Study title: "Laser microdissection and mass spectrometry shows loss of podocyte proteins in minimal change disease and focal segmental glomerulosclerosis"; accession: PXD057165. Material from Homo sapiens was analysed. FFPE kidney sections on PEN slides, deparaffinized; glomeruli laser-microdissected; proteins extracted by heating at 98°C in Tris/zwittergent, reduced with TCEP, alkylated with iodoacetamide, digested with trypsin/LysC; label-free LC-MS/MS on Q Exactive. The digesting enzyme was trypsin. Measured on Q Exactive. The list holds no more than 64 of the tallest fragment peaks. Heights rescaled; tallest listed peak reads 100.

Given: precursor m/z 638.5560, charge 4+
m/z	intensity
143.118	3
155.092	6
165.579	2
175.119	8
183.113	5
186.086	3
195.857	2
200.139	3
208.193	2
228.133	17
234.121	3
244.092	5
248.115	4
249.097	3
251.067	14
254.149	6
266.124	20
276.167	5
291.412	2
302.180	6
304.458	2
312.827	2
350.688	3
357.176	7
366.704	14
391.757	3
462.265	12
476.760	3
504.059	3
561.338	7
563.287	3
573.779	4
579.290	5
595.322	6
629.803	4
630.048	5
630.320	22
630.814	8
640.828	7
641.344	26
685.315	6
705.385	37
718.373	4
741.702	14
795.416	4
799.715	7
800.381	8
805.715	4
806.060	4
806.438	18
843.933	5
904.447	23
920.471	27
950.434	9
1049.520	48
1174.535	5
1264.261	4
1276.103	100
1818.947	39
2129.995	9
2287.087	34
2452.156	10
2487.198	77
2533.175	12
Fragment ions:
1276.10,p^2
904.45,y(8)
266.12,b(2)
366.70,y(6)^2
2130.00,y(19)
175.12,y(1)
302.18,y(5)^2
248.12,b(2)-H2O
249.10,b(2)-NH3
Top hit: HQGVMVGM[Oxidation]GQK[Methyl]DSYVGDEAQSK[Methyl]R
Match probability: 20%
Other possibilities: HQGVMVGM[Oxidation]GQKD[Methyl]SYVGDEAQSK[Methyl]R - 5%; none of these - 75%